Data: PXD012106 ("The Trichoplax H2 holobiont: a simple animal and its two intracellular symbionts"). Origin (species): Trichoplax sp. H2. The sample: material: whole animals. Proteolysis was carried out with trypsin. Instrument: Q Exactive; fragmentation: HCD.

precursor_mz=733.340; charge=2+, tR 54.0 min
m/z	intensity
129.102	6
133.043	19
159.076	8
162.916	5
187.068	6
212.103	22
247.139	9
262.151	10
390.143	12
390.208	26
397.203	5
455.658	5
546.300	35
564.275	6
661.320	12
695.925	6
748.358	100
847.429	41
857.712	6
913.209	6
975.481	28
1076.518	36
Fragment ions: y2+ = 262.15, y3+ = 390.21, y5+ = 546.30, y6+ = 661.32, y7+ = 748.36, y8+ = 847.43, y9+ = 975.48, y10+ = 1076.52, b2+ = 159.08, b4+ = 390.14, b3-H2O+ = 212.10, imm C(cam) = 133.04
Best hit: GTAC(+57.02)TQVSDGVQSR 0.99
Modifications: carbamidomethylation on C4
Explained intensity: 85%
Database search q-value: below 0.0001
Source protein: Arrestin C-terminal-like domain-containing protein (TRIADDRAFT_56649, B3RYR4)
Position in protein: 47-60
Stretches of unproven order: G1-T2, A3-C4, G10-V11, S13-R14